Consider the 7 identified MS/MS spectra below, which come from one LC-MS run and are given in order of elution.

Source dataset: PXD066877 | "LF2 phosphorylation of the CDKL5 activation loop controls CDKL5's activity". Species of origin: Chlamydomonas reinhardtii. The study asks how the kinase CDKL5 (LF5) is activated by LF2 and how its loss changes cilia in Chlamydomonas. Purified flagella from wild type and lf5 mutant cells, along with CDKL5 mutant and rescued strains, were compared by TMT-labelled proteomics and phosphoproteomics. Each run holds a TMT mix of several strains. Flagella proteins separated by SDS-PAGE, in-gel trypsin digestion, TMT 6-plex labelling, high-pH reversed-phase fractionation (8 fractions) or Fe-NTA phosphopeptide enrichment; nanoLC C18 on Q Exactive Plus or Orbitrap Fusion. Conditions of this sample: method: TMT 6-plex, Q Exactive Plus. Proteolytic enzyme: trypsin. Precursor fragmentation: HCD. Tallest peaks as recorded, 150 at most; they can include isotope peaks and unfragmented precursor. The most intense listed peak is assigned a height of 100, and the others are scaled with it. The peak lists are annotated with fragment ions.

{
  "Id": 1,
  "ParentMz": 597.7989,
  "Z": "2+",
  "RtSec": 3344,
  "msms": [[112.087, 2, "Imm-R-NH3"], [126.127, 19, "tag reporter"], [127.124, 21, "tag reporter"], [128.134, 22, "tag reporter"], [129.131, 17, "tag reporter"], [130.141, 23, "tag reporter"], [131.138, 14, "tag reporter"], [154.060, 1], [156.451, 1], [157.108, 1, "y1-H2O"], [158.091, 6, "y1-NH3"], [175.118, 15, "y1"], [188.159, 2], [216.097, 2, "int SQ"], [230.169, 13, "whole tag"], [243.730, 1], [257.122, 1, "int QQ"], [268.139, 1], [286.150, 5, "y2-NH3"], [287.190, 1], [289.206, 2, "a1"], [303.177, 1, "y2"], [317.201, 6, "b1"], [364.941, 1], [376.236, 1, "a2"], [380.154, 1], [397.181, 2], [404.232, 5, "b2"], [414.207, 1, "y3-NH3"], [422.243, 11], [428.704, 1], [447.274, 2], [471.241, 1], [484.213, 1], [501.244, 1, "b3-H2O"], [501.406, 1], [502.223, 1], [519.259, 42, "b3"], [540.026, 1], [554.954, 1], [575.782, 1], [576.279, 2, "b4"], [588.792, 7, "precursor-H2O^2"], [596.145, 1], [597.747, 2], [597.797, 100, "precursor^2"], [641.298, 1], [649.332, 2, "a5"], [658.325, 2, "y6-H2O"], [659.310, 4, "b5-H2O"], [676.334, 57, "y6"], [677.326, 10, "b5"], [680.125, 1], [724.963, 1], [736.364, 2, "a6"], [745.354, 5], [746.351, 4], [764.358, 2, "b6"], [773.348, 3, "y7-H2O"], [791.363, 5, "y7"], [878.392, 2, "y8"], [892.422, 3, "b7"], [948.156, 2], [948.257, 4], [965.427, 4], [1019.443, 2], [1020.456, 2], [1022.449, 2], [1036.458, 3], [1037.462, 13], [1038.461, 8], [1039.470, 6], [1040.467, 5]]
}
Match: [TMT6plex]-SSN[Deamidated]GTSQQR
Chance of being right: 99%
Error: -0.6 ppm | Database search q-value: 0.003

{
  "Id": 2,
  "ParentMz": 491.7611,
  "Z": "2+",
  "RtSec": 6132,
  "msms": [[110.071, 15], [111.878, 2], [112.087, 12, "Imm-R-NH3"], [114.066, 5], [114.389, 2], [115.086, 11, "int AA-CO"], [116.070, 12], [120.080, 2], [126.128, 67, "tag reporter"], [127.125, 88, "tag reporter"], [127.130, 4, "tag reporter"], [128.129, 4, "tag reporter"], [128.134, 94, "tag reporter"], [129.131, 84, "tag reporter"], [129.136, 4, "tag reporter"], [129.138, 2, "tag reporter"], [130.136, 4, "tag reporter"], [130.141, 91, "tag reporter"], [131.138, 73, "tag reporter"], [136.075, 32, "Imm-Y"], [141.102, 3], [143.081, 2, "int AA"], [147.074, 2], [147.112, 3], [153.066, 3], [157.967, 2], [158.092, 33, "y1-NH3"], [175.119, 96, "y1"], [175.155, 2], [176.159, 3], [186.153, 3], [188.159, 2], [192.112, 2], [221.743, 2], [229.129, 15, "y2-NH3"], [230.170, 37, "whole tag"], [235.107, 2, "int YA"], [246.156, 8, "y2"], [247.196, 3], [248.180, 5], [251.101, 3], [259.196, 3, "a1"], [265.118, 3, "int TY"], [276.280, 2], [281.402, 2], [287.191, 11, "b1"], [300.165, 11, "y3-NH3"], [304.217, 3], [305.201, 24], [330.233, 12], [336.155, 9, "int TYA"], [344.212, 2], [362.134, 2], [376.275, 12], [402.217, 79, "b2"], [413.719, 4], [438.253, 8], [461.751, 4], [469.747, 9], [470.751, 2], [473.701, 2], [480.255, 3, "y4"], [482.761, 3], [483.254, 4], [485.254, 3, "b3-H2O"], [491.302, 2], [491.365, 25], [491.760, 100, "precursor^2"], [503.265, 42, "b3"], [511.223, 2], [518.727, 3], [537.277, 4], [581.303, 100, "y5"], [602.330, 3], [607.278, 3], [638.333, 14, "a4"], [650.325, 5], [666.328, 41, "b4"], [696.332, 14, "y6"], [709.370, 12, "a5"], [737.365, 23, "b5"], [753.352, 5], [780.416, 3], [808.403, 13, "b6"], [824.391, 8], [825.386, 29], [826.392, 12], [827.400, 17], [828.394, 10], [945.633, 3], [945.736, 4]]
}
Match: [TMT6plex]-GN[Deamidated]TYAAR
Chance of being right: 99%
Error: -0.6 ppm | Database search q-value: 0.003

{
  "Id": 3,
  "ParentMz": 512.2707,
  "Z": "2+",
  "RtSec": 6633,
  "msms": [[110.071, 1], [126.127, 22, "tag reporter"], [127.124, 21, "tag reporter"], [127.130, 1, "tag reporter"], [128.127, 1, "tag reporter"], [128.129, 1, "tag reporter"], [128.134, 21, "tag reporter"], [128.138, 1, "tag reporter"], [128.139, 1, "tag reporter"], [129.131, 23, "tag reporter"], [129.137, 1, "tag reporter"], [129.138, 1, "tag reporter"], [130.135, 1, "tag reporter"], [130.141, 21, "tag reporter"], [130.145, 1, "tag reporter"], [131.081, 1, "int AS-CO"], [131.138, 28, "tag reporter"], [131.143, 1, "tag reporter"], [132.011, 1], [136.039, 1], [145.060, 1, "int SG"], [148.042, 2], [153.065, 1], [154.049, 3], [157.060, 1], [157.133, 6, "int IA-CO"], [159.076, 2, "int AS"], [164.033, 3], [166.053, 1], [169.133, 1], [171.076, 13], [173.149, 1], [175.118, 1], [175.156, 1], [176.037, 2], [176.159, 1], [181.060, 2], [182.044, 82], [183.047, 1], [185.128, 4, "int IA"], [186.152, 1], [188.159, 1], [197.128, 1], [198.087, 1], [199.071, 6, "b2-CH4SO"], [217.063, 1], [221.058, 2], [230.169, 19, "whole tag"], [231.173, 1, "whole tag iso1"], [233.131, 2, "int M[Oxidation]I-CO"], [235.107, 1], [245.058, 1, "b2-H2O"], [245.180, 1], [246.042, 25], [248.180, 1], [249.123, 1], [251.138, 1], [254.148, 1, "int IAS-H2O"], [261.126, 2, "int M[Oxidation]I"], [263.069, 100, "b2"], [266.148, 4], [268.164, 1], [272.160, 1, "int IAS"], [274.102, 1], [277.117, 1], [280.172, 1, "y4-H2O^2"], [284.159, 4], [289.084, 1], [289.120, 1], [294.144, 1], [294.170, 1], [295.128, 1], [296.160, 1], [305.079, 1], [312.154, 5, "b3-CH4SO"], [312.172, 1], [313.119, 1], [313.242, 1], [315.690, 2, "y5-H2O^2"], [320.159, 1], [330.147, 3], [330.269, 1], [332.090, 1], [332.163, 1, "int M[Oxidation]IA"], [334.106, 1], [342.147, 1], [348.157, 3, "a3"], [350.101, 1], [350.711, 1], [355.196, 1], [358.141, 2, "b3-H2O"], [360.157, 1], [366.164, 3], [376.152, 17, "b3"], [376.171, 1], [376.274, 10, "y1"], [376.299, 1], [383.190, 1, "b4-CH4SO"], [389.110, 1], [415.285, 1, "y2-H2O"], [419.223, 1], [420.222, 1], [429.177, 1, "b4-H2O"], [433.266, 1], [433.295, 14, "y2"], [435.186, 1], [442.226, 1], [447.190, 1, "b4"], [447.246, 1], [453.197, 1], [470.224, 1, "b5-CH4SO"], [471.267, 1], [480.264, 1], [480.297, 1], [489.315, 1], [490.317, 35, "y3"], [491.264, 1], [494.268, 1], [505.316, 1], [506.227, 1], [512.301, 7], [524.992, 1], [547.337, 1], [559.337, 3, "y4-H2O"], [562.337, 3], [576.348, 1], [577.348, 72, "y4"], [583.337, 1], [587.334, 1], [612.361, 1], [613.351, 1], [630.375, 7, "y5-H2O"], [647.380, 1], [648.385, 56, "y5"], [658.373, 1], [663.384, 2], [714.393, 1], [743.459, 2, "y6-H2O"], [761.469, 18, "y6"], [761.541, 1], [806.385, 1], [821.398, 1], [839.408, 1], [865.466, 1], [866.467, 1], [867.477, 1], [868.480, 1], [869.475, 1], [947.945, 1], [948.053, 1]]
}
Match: DM[Oxidation]IASGGK[TMT6plex]
Chance of being right: 99%
Error: -0.1 ppm | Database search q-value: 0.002

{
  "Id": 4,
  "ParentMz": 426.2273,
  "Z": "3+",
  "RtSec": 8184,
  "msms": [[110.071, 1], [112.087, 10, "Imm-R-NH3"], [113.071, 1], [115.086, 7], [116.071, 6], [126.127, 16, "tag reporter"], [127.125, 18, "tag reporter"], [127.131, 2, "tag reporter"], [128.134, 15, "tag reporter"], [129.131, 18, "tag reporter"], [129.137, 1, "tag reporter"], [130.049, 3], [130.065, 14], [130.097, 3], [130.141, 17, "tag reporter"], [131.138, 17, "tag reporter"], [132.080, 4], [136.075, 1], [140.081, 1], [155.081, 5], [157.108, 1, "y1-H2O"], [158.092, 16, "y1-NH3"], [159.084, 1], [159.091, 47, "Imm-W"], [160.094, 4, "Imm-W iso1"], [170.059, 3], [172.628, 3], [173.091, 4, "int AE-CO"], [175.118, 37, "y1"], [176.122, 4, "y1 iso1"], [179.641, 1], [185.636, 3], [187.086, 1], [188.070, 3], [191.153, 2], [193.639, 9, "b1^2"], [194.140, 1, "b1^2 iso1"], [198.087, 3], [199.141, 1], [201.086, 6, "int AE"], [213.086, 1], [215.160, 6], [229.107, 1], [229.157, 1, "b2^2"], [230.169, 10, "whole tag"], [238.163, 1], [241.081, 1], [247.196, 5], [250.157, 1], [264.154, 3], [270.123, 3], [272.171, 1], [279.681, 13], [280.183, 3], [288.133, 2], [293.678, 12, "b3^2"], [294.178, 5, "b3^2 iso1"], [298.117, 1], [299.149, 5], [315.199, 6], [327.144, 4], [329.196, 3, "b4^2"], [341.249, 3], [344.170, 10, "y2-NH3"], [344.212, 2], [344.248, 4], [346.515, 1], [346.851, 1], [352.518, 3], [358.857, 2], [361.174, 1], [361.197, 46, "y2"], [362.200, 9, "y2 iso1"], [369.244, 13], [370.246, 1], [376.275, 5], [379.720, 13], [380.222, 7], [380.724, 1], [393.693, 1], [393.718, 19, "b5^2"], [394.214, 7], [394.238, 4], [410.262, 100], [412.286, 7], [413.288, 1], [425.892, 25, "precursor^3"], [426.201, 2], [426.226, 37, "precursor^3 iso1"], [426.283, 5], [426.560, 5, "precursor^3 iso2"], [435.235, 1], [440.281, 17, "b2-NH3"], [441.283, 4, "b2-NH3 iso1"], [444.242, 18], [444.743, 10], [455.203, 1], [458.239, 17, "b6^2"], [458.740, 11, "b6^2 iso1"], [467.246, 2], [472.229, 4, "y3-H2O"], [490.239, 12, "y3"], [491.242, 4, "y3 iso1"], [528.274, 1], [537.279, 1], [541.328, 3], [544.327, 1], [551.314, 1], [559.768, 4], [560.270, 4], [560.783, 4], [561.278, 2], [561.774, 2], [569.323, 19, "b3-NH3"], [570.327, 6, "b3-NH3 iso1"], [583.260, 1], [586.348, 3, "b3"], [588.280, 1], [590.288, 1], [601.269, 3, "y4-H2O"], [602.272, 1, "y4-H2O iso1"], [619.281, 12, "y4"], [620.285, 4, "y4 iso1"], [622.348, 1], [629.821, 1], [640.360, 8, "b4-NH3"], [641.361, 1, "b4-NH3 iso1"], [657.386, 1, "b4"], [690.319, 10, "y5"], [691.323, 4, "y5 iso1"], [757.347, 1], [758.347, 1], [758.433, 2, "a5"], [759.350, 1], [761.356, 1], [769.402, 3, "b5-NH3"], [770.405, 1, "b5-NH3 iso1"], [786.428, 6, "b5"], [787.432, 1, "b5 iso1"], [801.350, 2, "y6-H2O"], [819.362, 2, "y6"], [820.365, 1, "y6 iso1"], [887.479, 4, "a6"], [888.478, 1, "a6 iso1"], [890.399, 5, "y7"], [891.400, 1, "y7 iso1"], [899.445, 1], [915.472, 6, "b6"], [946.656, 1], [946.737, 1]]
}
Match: [TMT6plex]-RAEAEEWR picked at isotope +1
Chance of being right: 99%
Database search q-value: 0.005

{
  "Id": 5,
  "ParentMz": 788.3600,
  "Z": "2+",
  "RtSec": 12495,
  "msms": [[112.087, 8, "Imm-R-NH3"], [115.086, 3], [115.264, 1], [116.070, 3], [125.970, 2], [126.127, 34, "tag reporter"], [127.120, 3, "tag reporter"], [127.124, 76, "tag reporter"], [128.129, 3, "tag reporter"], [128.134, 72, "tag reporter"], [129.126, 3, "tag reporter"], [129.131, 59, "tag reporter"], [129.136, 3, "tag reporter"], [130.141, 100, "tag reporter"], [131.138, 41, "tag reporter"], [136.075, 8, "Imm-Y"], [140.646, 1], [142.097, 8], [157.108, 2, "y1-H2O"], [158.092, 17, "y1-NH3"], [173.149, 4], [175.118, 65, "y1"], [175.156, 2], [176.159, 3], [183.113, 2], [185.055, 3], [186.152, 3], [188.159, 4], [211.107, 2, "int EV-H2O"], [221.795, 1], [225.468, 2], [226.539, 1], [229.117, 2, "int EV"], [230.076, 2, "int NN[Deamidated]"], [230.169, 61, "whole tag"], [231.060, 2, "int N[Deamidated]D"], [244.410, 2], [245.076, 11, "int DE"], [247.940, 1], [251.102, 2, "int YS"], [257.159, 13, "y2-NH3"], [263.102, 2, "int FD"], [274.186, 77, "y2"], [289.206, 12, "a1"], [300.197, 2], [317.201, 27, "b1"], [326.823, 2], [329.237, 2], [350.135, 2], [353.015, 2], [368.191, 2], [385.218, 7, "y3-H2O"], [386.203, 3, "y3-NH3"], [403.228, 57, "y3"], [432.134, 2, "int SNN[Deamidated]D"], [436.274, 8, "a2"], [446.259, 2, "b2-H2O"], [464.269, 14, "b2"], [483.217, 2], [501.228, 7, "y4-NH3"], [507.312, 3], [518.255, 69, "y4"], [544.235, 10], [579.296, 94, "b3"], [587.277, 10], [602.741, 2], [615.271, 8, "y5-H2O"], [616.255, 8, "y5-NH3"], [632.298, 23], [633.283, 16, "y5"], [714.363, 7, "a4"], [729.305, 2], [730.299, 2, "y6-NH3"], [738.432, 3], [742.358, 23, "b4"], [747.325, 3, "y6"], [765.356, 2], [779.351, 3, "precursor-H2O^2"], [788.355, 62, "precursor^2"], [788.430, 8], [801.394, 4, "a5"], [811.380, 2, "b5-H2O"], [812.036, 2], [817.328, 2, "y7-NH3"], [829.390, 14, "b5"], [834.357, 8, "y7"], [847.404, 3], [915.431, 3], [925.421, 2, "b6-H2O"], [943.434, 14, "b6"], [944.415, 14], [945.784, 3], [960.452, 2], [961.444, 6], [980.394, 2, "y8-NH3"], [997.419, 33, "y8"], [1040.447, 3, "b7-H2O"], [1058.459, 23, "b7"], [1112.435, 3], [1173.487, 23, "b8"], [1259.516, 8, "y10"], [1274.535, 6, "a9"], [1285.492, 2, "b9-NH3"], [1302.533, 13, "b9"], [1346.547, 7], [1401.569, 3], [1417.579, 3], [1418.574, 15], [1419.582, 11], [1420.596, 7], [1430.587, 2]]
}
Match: [TMT6plex]-SFDYSNN[Deamidated]DEVR
Chance of being right: 99%
Error: +0.2 ppm

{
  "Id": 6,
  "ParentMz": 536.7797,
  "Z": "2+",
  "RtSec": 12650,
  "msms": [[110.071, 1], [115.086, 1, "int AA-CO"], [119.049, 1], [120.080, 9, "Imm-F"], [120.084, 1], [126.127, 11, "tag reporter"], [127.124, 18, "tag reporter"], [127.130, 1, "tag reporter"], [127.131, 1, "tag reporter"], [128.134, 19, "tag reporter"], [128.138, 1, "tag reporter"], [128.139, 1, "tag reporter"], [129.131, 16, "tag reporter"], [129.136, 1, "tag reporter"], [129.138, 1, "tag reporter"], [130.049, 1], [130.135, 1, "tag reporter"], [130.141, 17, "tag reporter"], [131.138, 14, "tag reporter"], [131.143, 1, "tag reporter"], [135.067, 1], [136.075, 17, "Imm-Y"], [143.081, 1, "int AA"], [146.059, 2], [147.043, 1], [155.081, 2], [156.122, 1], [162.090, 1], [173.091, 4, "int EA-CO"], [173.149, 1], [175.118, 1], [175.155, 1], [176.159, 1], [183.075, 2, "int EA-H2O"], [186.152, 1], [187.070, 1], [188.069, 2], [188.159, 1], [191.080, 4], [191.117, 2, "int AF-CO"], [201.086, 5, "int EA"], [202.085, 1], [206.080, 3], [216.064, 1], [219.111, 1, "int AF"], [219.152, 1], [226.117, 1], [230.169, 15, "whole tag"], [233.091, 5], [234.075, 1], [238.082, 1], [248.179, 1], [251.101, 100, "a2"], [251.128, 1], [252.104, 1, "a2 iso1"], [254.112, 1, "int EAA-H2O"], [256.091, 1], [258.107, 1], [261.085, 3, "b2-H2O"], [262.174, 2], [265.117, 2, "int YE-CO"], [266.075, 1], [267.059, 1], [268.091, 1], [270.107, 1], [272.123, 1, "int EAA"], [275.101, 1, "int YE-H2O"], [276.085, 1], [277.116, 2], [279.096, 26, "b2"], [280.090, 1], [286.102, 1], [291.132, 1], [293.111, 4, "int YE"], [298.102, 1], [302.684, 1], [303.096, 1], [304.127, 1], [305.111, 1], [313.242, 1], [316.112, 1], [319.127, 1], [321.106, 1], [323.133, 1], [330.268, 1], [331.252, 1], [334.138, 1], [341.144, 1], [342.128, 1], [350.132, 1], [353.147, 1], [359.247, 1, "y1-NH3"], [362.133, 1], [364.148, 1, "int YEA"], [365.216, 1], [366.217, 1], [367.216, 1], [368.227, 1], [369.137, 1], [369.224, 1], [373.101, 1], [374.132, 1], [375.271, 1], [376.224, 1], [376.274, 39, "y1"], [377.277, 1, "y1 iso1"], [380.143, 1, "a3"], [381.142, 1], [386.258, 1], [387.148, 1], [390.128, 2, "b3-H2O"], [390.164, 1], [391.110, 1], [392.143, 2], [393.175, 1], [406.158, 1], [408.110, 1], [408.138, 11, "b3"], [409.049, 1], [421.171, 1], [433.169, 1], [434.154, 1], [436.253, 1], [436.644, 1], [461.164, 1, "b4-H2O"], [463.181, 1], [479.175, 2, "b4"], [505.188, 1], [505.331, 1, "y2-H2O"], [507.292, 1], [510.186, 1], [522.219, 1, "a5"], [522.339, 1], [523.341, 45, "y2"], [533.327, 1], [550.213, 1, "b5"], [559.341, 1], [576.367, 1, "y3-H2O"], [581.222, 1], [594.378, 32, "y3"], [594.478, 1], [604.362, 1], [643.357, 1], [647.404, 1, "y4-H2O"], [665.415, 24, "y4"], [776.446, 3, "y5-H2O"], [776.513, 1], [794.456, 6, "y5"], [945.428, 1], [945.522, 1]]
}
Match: DYEAAFK[TMT6plex]
Chance of being right: 99%
Error: +0.8 ppm | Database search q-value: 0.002

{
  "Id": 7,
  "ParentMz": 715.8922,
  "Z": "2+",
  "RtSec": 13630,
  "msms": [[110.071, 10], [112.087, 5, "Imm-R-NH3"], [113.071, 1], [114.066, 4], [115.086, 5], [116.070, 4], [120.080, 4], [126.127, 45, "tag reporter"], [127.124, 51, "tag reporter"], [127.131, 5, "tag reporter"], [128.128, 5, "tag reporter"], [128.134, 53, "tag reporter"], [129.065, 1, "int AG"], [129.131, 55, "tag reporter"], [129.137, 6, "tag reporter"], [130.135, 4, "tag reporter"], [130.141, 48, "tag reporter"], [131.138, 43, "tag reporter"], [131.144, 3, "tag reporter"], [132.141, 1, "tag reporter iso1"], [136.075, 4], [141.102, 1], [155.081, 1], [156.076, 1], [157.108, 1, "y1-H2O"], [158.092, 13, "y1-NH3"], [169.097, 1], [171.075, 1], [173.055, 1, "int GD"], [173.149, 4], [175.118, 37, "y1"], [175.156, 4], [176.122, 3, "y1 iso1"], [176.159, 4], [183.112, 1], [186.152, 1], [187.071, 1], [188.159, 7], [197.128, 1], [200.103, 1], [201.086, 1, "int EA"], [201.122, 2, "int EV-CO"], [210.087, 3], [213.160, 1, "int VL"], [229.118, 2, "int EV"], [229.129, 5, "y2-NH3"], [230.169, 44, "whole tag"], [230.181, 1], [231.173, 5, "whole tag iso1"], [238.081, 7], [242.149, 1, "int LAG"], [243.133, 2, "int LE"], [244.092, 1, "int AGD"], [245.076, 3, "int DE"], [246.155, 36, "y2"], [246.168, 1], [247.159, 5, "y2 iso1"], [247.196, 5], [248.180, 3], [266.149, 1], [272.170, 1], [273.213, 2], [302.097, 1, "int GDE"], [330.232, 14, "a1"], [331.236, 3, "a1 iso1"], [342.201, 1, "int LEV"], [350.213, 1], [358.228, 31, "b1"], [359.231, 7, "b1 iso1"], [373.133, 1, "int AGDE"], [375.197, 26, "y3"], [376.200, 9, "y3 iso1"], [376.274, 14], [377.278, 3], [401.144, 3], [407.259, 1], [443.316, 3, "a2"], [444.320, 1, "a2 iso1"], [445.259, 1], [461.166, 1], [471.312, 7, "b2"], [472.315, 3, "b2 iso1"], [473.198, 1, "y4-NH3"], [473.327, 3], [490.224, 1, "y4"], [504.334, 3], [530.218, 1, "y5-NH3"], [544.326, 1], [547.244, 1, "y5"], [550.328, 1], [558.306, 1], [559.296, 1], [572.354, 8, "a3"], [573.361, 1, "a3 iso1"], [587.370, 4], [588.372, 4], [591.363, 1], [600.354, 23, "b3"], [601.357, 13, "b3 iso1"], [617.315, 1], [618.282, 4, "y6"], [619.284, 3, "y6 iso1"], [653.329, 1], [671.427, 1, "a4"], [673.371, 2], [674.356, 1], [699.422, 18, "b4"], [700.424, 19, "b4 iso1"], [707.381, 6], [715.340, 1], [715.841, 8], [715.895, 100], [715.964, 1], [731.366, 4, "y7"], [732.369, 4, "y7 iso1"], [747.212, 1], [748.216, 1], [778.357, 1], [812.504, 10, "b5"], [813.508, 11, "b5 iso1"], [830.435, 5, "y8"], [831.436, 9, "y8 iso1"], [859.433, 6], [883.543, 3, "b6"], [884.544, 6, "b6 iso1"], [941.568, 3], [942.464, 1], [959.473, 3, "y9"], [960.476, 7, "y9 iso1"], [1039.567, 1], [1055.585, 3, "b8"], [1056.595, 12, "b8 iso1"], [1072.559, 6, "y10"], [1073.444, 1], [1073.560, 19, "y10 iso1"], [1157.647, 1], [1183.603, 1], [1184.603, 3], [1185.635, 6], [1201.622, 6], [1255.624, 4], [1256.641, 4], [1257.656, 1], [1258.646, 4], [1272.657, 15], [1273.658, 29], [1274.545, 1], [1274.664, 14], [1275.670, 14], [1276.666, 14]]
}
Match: [TMT6plex]-QLEVLAGDEAR picked at isotope +1
Chance of being right: 90%
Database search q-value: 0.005